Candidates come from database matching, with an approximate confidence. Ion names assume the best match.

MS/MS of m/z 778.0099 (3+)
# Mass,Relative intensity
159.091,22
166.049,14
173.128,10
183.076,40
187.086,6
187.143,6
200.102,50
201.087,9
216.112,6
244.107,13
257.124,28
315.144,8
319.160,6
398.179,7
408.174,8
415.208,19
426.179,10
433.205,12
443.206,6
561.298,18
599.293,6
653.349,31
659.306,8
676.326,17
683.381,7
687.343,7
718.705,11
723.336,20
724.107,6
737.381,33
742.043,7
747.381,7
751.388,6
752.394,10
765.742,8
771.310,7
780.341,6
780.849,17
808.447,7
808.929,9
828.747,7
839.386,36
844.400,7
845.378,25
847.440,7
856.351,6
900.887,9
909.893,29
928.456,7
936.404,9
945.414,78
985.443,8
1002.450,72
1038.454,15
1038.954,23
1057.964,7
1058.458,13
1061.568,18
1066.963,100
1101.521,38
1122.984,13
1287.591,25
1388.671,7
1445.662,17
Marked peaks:
mz,ion
319.160,y3+
676.326,y6+
839.386,y7+
1002.450,y8+
1101.521,y9+
1287.591,y10+
1445.662,y12+
723.336,y12++
780.849,y13++
845.378,y14++
909.893,y15++
945.414,y16++
1038.454,y17++
1066.963,y18++
200.102,b2+
257.124,b3+
443.206,b4+
900.887,y15-H2O++
936.404,y16-H2O++
1057.964,y18-H2O++
1058.458,y18-NH3++
183.076,b2-NH3+
426.179,b4-NH3+
415.208,a4+
201.087,AE internal
216.112,GW-CO internal
244.107,GW internal
315.144,GWA internal
159.091,W immonium
1038.954,y17++ M+1
Leading candidate: AQGWAEEDGTWVYYNKDGDK - 0.99
PTMs: none
Molecular formula: C104H142N26O36
Precursor mass error: -0.1 ppm
Backbone bonds with an ion: 13 of 19
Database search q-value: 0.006
Protein: Cell wall-binding repeat protein (CLOSTASPAR_06178, C0DA75)
Location: 16-35
Organism: [Clostridium] asparagiforme
Order not shown by the fragments: A1-Q2, G9-T10, N15-D17, G18-K20

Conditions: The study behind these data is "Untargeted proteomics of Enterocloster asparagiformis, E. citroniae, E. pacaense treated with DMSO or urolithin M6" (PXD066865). The sample: material: cell lysate; treatment: vehicle (DMSO); time: 4 h. The digestion used trypsin. Data were collected on Orbitrap Fusion.